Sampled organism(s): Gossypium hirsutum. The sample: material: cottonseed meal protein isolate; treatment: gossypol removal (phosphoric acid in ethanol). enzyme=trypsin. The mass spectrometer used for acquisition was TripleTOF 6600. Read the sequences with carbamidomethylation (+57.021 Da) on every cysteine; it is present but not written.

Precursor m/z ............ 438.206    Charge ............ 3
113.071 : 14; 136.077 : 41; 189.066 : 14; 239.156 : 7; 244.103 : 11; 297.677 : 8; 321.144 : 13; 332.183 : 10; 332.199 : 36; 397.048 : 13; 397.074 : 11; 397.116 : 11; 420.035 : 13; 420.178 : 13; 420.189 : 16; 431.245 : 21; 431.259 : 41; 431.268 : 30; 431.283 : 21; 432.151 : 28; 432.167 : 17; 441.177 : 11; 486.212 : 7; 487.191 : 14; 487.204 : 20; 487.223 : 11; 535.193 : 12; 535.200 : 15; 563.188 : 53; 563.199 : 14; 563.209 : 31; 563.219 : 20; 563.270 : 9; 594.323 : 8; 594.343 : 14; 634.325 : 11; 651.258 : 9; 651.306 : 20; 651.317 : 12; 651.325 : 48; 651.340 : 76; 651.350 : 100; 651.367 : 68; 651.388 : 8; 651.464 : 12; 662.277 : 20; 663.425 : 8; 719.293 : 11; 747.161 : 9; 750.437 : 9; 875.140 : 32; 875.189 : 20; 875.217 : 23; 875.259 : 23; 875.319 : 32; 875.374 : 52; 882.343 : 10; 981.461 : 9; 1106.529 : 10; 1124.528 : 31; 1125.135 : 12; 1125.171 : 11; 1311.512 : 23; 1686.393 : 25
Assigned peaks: y3 332.199 | y4 431.259 | y5 594.323 | y6 651.350 | y10 1124.528 | b2 189.066 | b4 432.151 | b5 563.199 | b7 719.293 | b8 882.343 | y6-17 634.325 | y10-18 1106.529 | a5 535.200 | imm Y 136.077
Match: GMQDMVGYVGQK
Posterior probability: 99%
Runners-up: none close
PTMs: none
Cleavages seen: 7 of 11
Measured neutral mass: 1311.596 Da